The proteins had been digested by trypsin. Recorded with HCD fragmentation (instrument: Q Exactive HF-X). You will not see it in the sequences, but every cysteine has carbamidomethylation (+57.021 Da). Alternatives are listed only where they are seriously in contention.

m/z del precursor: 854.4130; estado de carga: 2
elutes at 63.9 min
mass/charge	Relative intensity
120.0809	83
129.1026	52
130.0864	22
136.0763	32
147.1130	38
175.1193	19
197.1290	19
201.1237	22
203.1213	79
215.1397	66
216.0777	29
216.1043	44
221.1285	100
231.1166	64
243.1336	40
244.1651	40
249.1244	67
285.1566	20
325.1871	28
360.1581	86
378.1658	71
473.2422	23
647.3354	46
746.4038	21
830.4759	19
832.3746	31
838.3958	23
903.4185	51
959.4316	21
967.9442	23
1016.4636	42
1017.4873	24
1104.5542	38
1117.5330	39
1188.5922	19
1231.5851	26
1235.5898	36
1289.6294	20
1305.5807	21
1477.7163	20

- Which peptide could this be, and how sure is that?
  TFEVNTLAHCWTTK (prob. 0.99)

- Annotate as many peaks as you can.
  147.1130 is y1, 832.3746 is y6, 903.4185 is y7, 1117.5330 is y9, 1231.5851 is y10, 249.1244 is b2, 378.1658 is b3, 129.1026 is y1-H2O, 130.0864 is y1-NH3, 231.1166 is b2-H2O, 360.1581 is b3-H2O, 221.1285 is a2, 197.1290 is int. TL-H2O, 215.1397 is int. TL, 120.0809 is immonium F